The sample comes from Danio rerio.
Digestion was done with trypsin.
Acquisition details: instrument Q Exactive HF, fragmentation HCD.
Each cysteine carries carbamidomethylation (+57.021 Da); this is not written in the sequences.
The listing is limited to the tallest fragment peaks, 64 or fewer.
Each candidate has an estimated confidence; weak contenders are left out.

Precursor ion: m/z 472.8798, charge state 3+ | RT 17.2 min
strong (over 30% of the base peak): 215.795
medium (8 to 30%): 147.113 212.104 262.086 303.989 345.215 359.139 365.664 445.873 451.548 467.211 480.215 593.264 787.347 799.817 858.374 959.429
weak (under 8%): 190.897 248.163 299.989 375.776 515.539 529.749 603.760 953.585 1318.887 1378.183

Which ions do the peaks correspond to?
147.113 (y1 +K); 593.264 (y5); 365.664 (y6++ +H); 787.347 (y7 +G); 858.374 (y8 +A); 959.429 (y9 +T); 480.215 (y9++); 529.749 (y10++ +V); 212.104 (b2 +PN); 359.139 (b3 +M[Oxidation]); 451.548 (precursor-CH4SO+++); 467.211 (precursor-NH3+++)

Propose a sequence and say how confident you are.
PNM[Oxidation]VTAGHACSQK [90%]

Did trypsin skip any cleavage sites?
Zero.

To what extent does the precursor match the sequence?
Calc. m/z 472.8835, error -7.8 ppm.

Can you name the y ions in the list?
y1, y5, y6, y7, y8, y9 and y10.